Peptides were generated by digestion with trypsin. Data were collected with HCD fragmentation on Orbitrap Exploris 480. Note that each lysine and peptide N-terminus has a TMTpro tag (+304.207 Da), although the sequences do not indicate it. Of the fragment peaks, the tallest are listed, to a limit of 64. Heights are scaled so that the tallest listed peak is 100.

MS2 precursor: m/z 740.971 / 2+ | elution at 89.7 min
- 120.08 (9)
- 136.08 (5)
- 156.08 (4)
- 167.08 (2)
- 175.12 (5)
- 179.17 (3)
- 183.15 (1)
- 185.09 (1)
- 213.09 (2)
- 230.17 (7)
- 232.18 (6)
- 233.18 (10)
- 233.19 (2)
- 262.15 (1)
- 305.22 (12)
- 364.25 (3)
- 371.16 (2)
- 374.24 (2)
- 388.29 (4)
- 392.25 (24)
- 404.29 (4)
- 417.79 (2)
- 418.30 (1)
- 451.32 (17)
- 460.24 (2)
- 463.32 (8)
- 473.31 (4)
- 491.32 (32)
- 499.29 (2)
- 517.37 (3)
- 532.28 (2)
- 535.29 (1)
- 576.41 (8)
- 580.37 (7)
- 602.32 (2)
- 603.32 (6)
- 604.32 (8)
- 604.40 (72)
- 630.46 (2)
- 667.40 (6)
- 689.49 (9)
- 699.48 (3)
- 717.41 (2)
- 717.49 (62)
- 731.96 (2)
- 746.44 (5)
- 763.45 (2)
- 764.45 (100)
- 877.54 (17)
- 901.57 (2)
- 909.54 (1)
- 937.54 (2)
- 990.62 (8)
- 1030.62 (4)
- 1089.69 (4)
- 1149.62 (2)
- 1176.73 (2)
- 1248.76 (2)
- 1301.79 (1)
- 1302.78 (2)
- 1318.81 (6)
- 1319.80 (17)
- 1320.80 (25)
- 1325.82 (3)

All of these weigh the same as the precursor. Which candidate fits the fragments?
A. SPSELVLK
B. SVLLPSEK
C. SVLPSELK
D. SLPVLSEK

Answer B: SVLLPSEK. Matched b and y ions stand at 4 for A, 13 for B, 8 for C and 7 for D.

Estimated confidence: 0.99
Matched peaks: internal PS-H2O (167.08), internal PS (185.09), cleaved tag (305.22), a1 (364.25), b1 (392.25), y1 (451.32), a2 (463.32), b2-H2O (473.31), b2 (491.32), a3 (576.41), y2 (580.37), b3 (604.40), y3 (667.40), a4 (689.49), b4-H2O (699.48), b4 (717.49), parent-H2O²⁺ (731.96), y4-H2O (746.44), y4 (764.45), y5 (877.54), b6 (901.57), y6 (990.62), b7 (1030.62), y7 (1089.69)